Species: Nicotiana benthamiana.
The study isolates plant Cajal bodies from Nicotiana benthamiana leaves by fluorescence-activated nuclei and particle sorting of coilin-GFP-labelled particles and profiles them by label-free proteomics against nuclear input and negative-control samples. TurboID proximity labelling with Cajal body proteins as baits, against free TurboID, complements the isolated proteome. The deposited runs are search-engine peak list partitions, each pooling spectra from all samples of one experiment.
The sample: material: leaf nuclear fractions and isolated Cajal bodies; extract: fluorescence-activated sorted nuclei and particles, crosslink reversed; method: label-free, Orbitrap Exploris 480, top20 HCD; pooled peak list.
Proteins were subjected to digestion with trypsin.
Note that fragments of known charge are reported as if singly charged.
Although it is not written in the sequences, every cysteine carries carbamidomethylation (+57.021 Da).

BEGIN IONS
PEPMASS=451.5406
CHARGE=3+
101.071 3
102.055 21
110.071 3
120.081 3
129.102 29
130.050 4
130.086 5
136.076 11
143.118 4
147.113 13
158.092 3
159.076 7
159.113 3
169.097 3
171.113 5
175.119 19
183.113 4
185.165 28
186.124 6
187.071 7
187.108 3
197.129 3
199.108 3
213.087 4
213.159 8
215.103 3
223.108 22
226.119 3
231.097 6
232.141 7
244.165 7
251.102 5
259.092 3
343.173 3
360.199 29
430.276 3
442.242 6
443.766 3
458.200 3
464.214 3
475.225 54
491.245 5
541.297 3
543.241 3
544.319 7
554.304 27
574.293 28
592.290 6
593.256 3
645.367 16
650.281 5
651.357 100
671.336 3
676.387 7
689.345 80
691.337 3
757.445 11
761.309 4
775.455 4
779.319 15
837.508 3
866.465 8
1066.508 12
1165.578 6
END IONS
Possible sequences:
1. GKDYEGEVDQGR, probability 99%
Error: -0.3 ppm
Share of listed intensity explained: 31%
Bonds covered: 9 of 11
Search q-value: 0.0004
Protein match: U1 small nuclear ribonucleoprotein 70 kDa-like isoform X2 (LOC107759222, A0A1S3WY26)
Position in protein: 350-361
Neutral mass: 1351.600 Da
Stretches of unproven order: G1-K2, D3-Y4
Annotation:
475.225 → y4
360.199 → y3
574.293 → y5
102.055 → imm E
175.119 → y1
779.319 → b7
136.076 → imm Y
232.141 → y2
186.124 → b2
650.281 → b6
761.309 → b7-18
169.097 → b2-17
458.200 → y4-17
593.256 → b5
343.173 → y3-17
464.214 → b4
158.092 → y1-17
101.071 → imm Q